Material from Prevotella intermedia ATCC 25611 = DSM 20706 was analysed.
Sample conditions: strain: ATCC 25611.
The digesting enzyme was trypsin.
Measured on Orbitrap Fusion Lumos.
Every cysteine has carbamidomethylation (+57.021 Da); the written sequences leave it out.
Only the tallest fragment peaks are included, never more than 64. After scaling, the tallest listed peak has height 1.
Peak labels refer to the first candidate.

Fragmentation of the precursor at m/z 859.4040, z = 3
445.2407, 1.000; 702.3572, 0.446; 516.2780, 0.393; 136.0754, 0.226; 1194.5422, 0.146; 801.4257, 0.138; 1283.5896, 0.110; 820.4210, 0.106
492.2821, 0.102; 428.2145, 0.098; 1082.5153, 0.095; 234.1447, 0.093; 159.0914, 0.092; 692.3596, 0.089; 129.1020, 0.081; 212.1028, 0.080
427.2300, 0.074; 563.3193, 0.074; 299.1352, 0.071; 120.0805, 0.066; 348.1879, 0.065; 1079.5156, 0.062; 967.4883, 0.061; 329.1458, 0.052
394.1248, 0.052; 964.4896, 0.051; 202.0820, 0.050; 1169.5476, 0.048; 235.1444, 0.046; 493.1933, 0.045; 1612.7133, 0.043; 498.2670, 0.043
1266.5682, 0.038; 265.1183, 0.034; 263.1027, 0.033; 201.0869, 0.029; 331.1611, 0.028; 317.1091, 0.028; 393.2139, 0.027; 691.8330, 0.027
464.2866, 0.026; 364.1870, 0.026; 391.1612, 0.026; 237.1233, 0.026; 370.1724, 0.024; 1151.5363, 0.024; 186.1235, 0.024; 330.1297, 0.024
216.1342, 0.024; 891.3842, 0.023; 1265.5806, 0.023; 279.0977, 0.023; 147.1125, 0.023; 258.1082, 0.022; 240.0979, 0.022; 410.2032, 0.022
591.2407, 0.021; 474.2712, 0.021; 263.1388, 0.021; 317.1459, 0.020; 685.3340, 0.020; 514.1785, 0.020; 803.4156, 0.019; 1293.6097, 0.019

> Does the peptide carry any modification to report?
No reportable modification.

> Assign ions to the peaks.
- 147.11: y1 +K
- 234.14: y2 +S
- 348.19: y3 +N
- 445.24: y4 +P
- 516.28: y5 +A
- 702.36: y6 +W
- 801.43: y7 +V
- 964.49: y8 +Y
- 1079.52: y9 +D
- 1194.54: y10 +D
- 1293.61: y11 +V
- 393.21: b3 +KTY
- 492.28: b4 +V
- 563.32: b5 +A
- 692.36: b6 +E
- 820.42: b7 +Q
- 967.49: b8 +F
- 1082.52: b9 +D
- 1169.55: b10 +S
- 1283.59: b11 +N
- 691.83: b12^2 +V
- 1612.71: b14 +DD
- 129.10: y1-H2O
- 216.13: y2-H2O
- 331.16: y3-NH3
- 427.23: y4-H2O
- 428.21: y4-NH3
- 498.27: y5-H2O
- 685.33: y6-NH3
- 474.27: b4-H2O
- 1151.54: b10-H2O
- 1265.58: b11-H2O
- 1266.57: b11-NH3
- 464.29: a4
- 201.09: int AE
- 202.08: int SN
- 212.10: int PN
- 235.14: int YV-CO
- 237.12: int TY-CO
- 240.10: int EQ-H2O
- 258.11: int EQ
- 263.10: int FD
- 263.14: int YV
- 265.12: int TY
- 279.10: int DY
- 299.14: int PNS
- 317.11: int DSN
- 329.15: int AEQ
- 330.13: int VDD
- 364.19: int TYV
- 370.17: int APNS
- 391.16: int QFD
- 394.12: int DDY
- 493.19: int VDDY
- 120.08: imm F
- 136.08: imm Y
- 159.09: imm W

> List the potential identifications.
KTYVAEQFDSNVDDYVWAPNSK (confidence 0.99)

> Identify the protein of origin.
Prolyl oligopeptidase family protein (PI172_0902, A0AAD1F6W9), residues 348 to 369; the same sequence is also encoded elsewhere (other genes: 13).